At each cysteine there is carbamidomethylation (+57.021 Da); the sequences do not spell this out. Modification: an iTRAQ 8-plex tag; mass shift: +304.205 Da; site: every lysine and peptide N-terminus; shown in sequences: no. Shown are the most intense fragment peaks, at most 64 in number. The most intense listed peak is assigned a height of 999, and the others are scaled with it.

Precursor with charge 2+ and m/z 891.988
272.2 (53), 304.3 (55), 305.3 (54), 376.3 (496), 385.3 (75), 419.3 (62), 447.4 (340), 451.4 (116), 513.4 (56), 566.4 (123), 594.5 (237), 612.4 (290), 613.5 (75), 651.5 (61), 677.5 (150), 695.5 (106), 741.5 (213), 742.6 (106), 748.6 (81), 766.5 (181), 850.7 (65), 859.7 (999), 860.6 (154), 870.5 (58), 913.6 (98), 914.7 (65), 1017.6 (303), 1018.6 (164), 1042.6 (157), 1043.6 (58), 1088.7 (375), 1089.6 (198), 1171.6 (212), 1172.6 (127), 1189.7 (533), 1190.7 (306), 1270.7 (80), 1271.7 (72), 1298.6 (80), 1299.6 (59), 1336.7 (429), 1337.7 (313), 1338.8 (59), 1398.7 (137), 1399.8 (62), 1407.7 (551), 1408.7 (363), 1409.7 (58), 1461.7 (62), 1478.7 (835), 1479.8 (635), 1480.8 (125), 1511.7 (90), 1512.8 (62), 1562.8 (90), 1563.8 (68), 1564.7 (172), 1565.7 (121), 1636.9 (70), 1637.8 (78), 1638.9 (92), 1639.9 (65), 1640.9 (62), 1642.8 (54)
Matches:
  AAFTAFEEVQLPR, high, 99%
Modified residues: only the fixed ones
Formula: C75[13C]7H127N20[15N]O23
Matched intensity: 63%
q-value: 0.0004
Protein match: Uncharacterized protein RGD1310931_predicted (Ccdc124, A6K9Y9)
Position in protein: 165-177
Neutral mass: 1781.961 Da
Ion assignments: 1407.7 is y12 | 1189.7 is y10 | 376.3 is b1 | 1336.7 is y11 | 1088.7 is y9 | 1408.7 is y12 M+1 | 447.4 is b2 | 1337.7 is y11 M+1 | 1190.7 is y10 M+1 | 1017.6 is y8 | 612.4 is y5 | 594.5 is b3 or y5-H2O | 741.5 is y6 | 1171.6 is b8 | 1089.6 is y9 M+1 | 766.5 is b5 | 1018.6 is y8 M+1 | 1042.6 is b7 | 677.5 is b4-H2O | 1398.7 is b10 | 1172.6 is b8 M+1 | 566.4 is a3 | 695.5 is b4 | 742.6 is y6 M+1 | 913.6 is b6 | 1511.7 is b11 | 748.6 is b5-H2O | 1270.7 is b9 | 613.5 is y5 M+1 | 385.3 is y3 | 1271.7 is b9 M+1 | 914.7 is b6 M+1 | 419.3 is a2 | 1399.8 is b10 M+1 | 1512.8 is b11 M+1 | 870.5 is y7 | 1043.6 is b7 M+1 | 513.4 is y4 | 272.2 is y2

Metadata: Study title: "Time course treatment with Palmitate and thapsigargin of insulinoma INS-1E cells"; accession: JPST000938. Material from Rattus rattus was analysed. The sample: material: INS-1E insulinoma cells; strain: INS-1E. Digest: trypsin. The measurements used LTQ Orbitrap Velos as the mass spectrometer and CID for fragmentation. Expect fragment mass errors of up to 0.5 m/z.